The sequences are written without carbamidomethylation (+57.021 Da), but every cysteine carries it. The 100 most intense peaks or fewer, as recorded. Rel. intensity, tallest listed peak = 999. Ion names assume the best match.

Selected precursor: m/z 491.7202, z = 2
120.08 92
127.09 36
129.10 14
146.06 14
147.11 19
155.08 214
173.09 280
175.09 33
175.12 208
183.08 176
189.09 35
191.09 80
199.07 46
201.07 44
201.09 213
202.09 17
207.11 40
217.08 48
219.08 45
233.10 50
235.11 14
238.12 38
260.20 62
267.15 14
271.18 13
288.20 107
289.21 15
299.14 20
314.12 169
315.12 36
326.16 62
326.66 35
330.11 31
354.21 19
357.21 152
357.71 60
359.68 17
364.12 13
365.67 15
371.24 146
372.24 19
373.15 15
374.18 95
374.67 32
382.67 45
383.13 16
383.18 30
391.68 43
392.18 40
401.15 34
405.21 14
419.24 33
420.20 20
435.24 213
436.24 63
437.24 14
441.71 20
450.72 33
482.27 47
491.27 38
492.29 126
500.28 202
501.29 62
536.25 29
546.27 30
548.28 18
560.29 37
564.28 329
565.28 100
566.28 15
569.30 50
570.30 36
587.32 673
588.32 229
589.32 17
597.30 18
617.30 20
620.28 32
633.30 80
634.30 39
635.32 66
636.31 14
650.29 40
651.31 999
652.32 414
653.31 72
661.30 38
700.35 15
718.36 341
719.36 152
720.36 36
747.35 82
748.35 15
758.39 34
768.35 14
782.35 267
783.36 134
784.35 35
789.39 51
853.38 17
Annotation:
175.12,y1 +R
288.20,y2 +L
435.24,y3 +M[Oxidation]
564.28,y4 +E
651.31,y5 +S
326.16,y5++
782.35,y6 +M
391.68,y6++
853.38,y7 +A
201.09,b2 +EA
271.18,y2-NH3
371.24,y3-CH4SO
500.28,y4-CH4SO
546.27,y4-H2O
587.32,y5-CH4SO
633.30,y5-H2O
718.36,y6-CH4SO
359.68,y6-CH4SO++
382.67,y6-H2O++
789.39,y7-CH4SO
183.08,b2-H2O
314.12,b3-H2O
401.15,b4-H2O
173.09,a2
189.09,SE-CO internal
191.09,MS-CO internal
199.07,SE-H2O internal
201.07,MS-H2O internal
217.08,SE internal
219.08,MS internal
364.12,SEM[Oxidation] internal
202.09,b2 iso1
289.21,y2 iso1
315.12,b3-H2O iso1
326.66,y5++ iso1
372.24,y3-CH4SO iso1
383.18,y6-H2O++ iso1
392.18,y6++ iso1
436.24,y3 iso1
437.24,y3 iso2
501.29,y4-CH4SO iso1
565.28,y4 iso1
588.32,y5-CH4SO iso1
589.32,y5-CH4SO iso2
652.32,y5 iso1
719.36,y6-CH4SO iso1
720.36,y6-CH4SO iso2
783.36,y6 iso1
Top candidate: EAMSEM[Oxidation]LR
Assignment confidence: 99%
Not ruled out: nothing close
Modifications: oxidation on M6 | Precursor mass error: -0.1 ppm | Source protein: ADP-ribosylation factor-like protein 13B (ARL13B, Q3SXY8) | Location: 109-116 | Observed mass: 981.426 Da | Residues whose order the peaks leave open: none

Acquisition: The sample analysed here came from Homo sapiens. Protein digestion was performed with trypsin. The method of fragmentation was HCD.